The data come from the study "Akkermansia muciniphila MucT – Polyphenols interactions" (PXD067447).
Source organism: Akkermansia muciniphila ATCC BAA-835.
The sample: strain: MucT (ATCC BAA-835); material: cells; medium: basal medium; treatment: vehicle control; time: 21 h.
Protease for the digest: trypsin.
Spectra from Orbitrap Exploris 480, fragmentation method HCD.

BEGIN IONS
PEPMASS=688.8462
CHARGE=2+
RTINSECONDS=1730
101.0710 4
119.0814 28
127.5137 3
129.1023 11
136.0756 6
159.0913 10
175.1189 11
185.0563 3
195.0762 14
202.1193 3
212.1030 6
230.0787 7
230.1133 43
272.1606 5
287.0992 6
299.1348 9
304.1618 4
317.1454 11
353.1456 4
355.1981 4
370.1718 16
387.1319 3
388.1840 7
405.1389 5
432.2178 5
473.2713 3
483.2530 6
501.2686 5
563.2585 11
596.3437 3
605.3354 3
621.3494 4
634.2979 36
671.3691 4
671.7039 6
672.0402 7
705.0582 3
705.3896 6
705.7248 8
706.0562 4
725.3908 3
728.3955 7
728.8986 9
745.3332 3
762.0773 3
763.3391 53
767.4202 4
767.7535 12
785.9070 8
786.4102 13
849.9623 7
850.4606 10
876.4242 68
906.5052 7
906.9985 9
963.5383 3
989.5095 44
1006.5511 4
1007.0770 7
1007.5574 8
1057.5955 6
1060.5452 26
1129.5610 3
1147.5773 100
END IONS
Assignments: [(175.1189, "y1 +R"), (304.1618, "y2 +E"), (432.2178, "y3 +Q"), (563.2585, "y4 +M"), (634.2979, "y5 +A"), (763.3391, "y6 +E"), (876.4242, "y7 +L"), (989.5095, "y8 +L"), (1060.5452, "y9 +A"), (1147.5773, "y10 +S"), (230.1133, "b2 +TQ"), (317.1454, "b3 +S"), (388.1840, "b4 +A"), (501.2686, "b5 +L"), (745.3332, "y6-H2O"), (1129.5610, "y10-H2O"), (212.1030, "b2-H2O"), (299.1348, "b3-H2O"), (370.1718, "b4-H2O"), (483.2530, "b5-H2O"), (596.3437, "b6-H2O"), (202.1193, "a2"), (473.2713, "a5"), (272.1606, "int SAL"), (101.0710, "imm(Q)")]
Hits:
#1 TQSALLEAMQER | 0.99
Molecular formula: C56H97N17O21S; Calculated mass: 1375.6766 Da; Mass error: +0.9 ppm; Matched intensity: 64%; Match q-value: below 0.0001; Neutral mass: 1375.678 Da